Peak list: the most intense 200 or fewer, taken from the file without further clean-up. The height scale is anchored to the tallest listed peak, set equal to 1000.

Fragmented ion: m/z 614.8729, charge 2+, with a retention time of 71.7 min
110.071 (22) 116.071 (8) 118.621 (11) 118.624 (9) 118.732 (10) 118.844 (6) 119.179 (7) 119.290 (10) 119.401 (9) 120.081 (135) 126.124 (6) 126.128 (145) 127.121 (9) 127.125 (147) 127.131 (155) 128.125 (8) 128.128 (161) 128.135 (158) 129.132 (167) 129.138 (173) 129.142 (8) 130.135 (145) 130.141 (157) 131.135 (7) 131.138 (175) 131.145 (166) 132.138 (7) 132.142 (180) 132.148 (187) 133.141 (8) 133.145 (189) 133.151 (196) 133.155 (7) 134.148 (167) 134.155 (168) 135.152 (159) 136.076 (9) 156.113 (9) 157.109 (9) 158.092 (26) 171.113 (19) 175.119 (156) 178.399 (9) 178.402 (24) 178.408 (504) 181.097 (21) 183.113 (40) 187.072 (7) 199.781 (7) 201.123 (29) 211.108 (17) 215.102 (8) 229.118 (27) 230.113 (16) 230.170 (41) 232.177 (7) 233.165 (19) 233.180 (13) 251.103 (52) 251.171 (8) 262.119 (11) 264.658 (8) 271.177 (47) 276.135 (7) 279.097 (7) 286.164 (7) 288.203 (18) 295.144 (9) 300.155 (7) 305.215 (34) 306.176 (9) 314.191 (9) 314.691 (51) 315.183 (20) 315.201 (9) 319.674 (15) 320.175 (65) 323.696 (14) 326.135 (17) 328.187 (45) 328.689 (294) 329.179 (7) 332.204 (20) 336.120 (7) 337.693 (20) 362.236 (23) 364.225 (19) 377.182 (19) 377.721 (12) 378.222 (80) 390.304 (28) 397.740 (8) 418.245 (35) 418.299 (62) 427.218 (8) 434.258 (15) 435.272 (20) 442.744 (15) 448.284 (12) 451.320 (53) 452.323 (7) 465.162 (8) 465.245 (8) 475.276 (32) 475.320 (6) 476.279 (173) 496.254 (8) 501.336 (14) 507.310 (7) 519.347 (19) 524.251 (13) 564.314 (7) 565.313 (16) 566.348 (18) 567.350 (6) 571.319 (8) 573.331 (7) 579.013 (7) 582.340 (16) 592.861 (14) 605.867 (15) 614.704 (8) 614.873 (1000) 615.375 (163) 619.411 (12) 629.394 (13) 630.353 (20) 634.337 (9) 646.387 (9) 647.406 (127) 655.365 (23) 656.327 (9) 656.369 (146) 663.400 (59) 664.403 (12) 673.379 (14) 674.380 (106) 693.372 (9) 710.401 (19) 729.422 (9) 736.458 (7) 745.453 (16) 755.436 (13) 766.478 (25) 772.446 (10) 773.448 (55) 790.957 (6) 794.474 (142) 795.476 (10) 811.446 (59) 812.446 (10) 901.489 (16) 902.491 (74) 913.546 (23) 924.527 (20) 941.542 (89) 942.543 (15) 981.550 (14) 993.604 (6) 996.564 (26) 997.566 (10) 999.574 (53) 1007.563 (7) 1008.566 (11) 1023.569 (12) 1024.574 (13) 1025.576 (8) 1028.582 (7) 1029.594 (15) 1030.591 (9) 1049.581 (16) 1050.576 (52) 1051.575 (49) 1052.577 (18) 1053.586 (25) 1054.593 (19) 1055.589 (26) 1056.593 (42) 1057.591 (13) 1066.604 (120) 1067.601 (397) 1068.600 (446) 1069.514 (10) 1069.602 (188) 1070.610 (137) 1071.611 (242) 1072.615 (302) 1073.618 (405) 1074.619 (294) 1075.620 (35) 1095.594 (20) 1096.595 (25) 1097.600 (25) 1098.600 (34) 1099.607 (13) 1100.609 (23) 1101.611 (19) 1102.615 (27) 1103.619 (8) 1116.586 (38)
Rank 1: (+304.21)-LTQFFLR 99%
PTMs: a TMTpro tag on the N-terminus; Elemental formula: C53[13C]7H94N12[15N]2O13; Precursor mass error: +1.0 ppm; Backbone bonds with an ion: 6 of 6; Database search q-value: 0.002; Source protein: PAS domain-containing serine/threonine-protein kinase (PASK, Q96RG2); Location: 167-173; Taxon: Homo sapiens
Peaks accounted for:
- 120.081: immonium F
- 126.124: tag reporter
- 126.128: tag reporter
- 127.121: tag reporter
- 127.125: tag reporter
- 127.131: tag reporter
- 128.125: tag reporter
- 128.128: tag reporter
- 128.135: tag reporter
- 129.132: tag reporter
- 129.138: tag reporter
- 129.142: tag reporter
- 130.135: tag reporter
- 130.141: tag reporter
- 131.135: tag reporter
- 131.138: tag reporter
- 131.145: tag reporter
- 132.138: tag reporter
- 132.142: tag reporter
- 132.148: tag reporter
- 133.141: tag reporter
- 133.145: tag reporter
- 133.151: tag reporter
- 133.155: tag reporter
- 134.148: tag reporter
- 134.155: tag reporter
- 135.152: tag reporter
- 157.109: y1-H2O
- 158.092: y1-NH3
- 175.119: y1
- 271.177: y2-NH3
- 288.203: y2
- 305.215: whole tag
- 390.304: a1
- 418.245: y3-NH3
- 418.299: b1
- 435.272: y3
- 501.336: b2-H2O
- 519.347: b2
- 565.313: y4-NH3
- 582.340: y4
- 605.867: precursor-H2O++
- 614.873: precursor++
- 615.375: precursor++ M+1
- 619.411: a3
- 629.394: b3-H2O
- 647.406: b3
- 693.372: y5-NH3
- 710.401: y5
- 766.478: a4
- 794.474: b4
- 795.476: b4 M+1
- 811.446: y6
- 812.446: y6 M+1
- 913.546: a5
- 941.542: b5
- 942.543: b5 M+1

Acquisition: The sample comes from Homo sapiens. Proteins were proteolysed with trypsin. Mass spectrometer Orbitrap Fusion Lumos, fragmentation HCD.